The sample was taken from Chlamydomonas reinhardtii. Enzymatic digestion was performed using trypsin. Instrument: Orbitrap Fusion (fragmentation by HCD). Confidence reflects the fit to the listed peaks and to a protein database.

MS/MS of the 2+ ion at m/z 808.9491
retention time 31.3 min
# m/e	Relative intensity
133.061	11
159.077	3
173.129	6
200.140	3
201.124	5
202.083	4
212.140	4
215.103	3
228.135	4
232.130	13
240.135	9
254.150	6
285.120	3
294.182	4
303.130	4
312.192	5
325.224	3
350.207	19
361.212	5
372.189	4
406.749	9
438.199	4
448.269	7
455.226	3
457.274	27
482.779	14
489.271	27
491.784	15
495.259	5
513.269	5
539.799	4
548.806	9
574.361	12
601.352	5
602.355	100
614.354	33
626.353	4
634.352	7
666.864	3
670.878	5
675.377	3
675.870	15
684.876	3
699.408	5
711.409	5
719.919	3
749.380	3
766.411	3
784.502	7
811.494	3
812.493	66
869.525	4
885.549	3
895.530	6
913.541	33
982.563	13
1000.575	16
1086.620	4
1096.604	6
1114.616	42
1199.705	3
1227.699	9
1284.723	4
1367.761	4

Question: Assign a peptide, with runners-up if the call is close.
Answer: (+229.16)-MQLPLTSNLGTVN 0.99

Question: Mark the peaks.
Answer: 602.355 b3+ | 812.493 b5+ | 1114.616 b8+ | 913.541 b6+ | 489.271 b2+ | 1000.575 b7+ | 232.130 y2+ | 982.563 b7-H2O+ | 574.361 a3+ | 133.061 y1+ | 1227.699 b9+ | 784.502 a5+ | 173.129 TV-CO internal | 895.530 b6-H2O+ | 1096.604 b8-H2O+ | 699.408 b4+ | 312.192 PLT internal | 201.124 TV internal | 361.212 b1+ | 513.269 PLTSN internal | 228.135 NL internal | 303.130 TSN internal | 202.083 SN internal | 1284.723 b10+ | 1086.620 a8+ | 294.182 PLT-H2O internal | 626.353 PLTSNL internal | 1367.761 b11-H2O+ | 372.189 y4-H2O+ | 200.140 NL-CO internal | 215.103 y2-NH3+ | 1199.705 a9+ | 885.549 a6+ | 159.077 GT internal | 285.120 TSN-H2O internal